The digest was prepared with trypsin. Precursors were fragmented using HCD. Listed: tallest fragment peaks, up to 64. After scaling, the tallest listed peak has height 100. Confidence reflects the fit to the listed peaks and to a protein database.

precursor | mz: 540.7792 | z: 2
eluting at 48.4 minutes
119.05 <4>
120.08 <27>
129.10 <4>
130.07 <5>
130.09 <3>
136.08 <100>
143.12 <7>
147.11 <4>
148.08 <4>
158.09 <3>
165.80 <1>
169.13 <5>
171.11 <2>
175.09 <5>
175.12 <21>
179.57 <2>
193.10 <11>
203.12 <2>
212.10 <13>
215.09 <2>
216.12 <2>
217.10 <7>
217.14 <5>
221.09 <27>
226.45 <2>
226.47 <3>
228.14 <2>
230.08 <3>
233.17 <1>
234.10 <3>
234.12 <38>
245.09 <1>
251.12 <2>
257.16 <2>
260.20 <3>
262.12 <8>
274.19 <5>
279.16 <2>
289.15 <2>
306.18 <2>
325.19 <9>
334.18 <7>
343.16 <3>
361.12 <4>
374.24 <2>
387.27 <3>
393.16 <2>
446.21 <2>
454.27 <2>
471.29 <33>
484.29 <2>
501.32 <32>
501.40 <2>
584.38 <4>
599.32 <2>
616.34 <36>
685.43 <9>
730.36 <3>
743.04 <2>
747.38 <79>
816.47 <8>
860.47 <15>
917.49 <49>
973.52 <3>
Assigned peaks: 136.08 is imm(Y), 143.12 is int. GI-CO, 158.09 is y1-NH3, 171.11 is int. GI, 175.12 is y1, 193.10 is a2, 221.09 is b2, 228.14 is int. NL, 230.08 is int. DN, 257.16 is y2-NH3, 274.19 is y2, 306.18 is a3, 334.18 is b3, 343.16 is int. DNL, 361.12 is int. MDN, 387.27 is y3, 484.29 is y4-NH3, 501.32 is y4, 616.34 is y5, 730.36 is y6-NH3, 747.38 is y6, 860.47 is y7, 917.49 is y8
Candidate peptides:
* YGIMDNLVR	0.99
Mods: none; Molecular formula: C47H77N13O14S; Calculated mass: 1079.5434 Da; Explained intensity: 63%; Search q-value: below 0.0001; Observed mass: 1079.544 Da
Further peaks fit a co-eluting peptide: NFMTLPNIK, charge 2, m/z 539.29; its peaks: 147.11 is y1, 260.20 is y2, 262.12 is b2, 374.24 is y3, 393.16 is b3, 471.29 is y4, 584.38 is y5, 685.43 is y6, 816.47 is y7